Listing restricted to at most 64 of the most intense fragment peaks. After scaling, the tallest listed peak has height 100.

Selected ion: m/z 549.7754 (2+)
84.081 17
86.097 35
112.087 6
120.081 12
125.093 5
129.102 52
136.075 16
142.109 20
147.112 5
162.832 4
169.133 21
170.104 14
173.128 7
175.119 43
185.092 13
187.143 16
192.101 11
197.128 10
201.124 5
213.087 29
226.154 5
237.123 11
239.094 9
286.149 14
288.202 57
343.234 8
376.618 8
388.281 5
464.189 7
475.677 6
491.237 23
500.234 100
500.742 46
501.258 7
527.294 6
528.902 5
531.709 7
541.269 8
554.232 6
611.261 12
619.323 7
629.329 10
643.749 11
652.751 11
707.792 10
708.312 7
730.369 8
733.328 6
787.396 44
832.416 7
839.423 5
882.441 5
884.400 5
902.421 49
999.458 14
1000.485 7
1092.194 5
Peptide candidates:
1. VPDGTEPLDR (99%)
Mods: none
Monoisotopic mass: 1097.5353 Da
Error: +0.9 ppm
Bond coverage: 6 of 9
Taxon: Bacillus atrophaeus
Stretches of unproven order: E6-D9
Ion assignments:
84.081 17 unassigned
86.097 35 imm L/I
112.087 6 imm R-NH3
120.081 12 unassigned
125.093 5 unassigned
129.102 52 unassigned
136.075 16 unassigned
142.109 20 unassigned
147.112 5 unassigned
162.832 4 unassigned
169.133 21 a2
170.104 14 unassigned
173.128 7 unassigned
175.119 43 y1
185.092 13 int. PD-CO
187.143 16 unassigned
192.101 11 unassigned
197.128 10 b2
201.124 5 unassigned
213.087 29 int. PD
226.154 5 unassigned
237.123 11 unassigned
239.094 9 unassigned
286.149 14 unassigned
288.202 57 unassigned
343.234 8 unassigned
376.618 8 unassigned
388.281 5 unassigned
464.189 7 unassigned
475.677 6 unassigned
491.237 23 y9-H2O 2+
500.234 100 y9 2+
500.742 46 unassigned
501.258 7 unassigned
527.294 6 unassigned
528.902 5 unassigned
531.709 7 unassigned
541.269 8 prec-NH3 2+
554.232 6 unassigned
611.261 12 unassigned
619.323 7 unassigned
629.329 10 y5
643.749 11 unassigned
652.751 11 unassigned
707.792 10 unassigned
708.312 7 unassigned
730.369 8 y6
733.328 6 unassigned
787.396 44 y7
832.416 7 unassigned
839.423 5 unassigned
882.441 5 unassigned
884.400 5 y8-H2O
902.421 49 y8
999.458 14 y9
1000.485 7 unassigned
1092.194 5 unassigned

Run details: Sample origin: Bacillus atrophaeus ATCC 9372. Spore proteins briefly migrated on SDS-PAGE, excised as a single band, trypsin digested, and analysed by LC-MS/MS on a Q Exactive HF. Recorded for this sample: strain: ATCC 9372; material: spores; extract: SDS-PAGE single band, trypsin digest. Protease for the digest: trypsin. The experiment used Q Exactive HF as its mass spectrometer.